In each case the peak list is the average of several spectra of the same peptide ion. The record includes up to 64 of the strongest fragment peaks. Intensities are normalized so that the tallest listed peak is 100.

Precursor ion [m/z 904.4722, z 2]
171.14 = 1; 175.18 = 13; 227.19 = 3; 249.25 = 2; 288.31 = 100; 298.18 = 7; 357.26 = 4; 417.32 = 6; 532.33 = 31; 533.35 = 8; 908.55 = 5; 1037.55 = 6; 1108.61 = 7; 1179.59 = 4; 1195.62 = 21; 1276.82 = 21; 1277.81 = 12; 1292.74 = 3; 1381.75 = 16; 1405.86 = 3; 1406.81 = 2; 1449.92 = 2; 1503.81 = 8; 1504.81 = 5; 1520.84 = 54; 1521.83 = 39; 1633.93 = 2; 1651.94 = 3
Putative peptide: RMEDIGVQSYILDLR
Probability correct: 99%
Molecular formula: C78H130N22O25S
Cleavages seen: 8 of 14
Marked peaks: y1 = 175.18, y2 = 288.31, b3 = 417.32, b4 = 532.33, b4 iso1 = 533.35, b10 = 1179.59, y11 = 1276.82, y11 iso1 = 1277.81, b11 = 1292.74, b12 = 1405.86, b12 iso1 = 1406.81, b13-NH3 = 1503.81, b13-NH3 iso1 = 1504.81, y13 or b13 = 1520.84, y14 = 1651.94

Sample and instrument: Taxon: Zea mays. Ions fragmented via HCD. MS2 resolution: low (0.5 m/z tolerance).